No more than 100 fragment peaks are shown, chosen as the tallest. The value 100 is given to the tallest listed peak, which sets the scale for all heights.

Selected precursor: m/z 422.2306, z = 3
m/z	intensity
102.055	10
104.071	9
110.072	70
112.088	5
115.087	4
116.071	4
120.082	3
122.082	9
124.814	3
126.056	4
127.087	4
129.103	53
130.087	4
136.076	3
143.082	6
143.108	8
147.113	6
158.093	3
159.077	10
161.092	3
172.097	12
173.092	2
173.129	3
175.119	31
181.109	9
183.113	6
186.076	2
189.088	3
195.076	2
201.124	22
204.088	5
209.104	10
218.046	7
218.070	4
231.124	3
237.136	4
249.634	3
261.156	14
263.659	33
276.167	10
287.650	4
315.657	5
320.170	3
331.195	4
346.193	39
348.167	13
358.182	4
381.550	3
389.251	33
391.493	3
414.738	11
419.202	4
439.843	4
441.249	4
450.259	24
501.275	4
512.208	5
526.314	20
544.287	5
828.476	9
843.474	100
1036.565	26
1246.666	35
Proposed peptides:
1. EVHASSKHLTR (near certain)
Modified residues: none
Monoisotopic mass: 1263.6684 Da
Error: +1.3 ppm
Organism: Homo sapiens
Fragment annotation: 175.119 -> y1, 276.167 -> y2, 389.251 -> y3, 526.314 -> y4, 263.659 -> y4^2+, 828.476 -> y7, 414.738 -> y7^2+, 450.259 -> y8^2+, 1036.565 -> y9, 346.193 -> y9^3+, 158.093 -> y1-NH3, 441.249 -> y8-H2O^2+, 348.167 -> b3-H2O, 419.202 -> b4-H2O, 102.055 -> a1, 201.124 -> a2, 159.077 -> AS internal, 181.109 -> HA-CO internal, 209.104 -> HA internal, 237.136 -> VH internal, 110.072 -> imm(H), 112.088 -> imm(R-NH3)

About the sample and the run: Organism(s): Homo sapiens. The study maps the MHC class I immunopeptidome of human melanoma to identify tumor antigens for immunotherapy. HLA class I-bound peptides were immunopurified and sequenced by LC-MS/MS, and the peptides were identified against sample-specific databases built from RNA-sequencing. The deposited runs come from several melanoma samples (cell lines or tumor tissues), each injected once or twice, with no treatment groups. Experimental condition: extract: MHC class I immunoprecipitated peptides. These are peptides measured without any protease digest. Acquisition instrument: orbitrap.